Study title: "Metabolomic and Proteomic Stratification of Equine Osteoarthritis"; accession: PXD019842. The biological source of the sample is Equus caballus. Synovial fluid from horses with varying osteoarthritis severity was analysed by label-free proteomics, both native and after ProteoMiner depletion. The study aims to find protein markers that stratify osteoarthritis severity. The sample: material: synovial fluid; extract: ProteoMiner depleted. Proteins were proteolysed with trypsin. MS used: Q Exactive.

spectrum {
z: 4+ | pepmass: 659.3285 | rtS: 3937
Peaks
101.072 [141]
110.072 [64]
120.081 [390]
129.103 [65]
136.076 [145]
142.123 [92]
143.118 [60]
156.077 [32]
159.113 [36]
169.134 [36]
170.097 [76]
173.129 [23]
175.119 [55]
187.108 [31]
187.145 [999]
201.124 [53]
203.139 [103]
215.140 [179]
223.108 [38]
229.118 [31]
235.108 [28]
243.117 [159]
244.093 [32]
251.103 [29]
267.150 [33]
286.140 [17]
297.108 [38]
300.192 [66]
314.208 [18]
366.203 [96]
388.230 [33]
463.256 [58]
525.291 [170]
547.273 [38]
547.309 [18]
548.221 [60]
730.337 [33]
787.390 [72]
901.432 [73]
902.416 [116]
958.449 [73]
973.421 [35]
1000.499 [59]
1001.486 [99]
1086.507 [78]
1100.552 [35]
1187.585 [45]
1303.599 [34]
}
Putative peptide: TILDDLRTEDQFSVVDFN[Deamidated]HNVR (confidence 90%)
Mods: deamidation on N18
Molecular formula: C114H176N32O40
Monoisotopic mass: 2633.2722 Da
Mass error: +4.8 ppm
Explained intensity: 61%
Taxon: Equus caballus
Precursor neutral mass: 2633.285 Da
Order not shown by the fragments: T1-I2, L3-F12, F17-N18, N20-V21
Peak assignments: 101.072 imm Q, 110.072 imm H, 120.081 imm F, 159.113 internal SV-CO, 175.119 y1, 187.108 internal SV, 187.145 a2, 201.124 internal LD-CO, 215.140 b2, 229.118 internal LD, 235.108 internal FS, 244.093 internal DQ, 388.230 y3, 525.291 y4, 787.390 y6, 902.416 y7, 1001.486 y8, 1100.552 y9, 1187.585 y10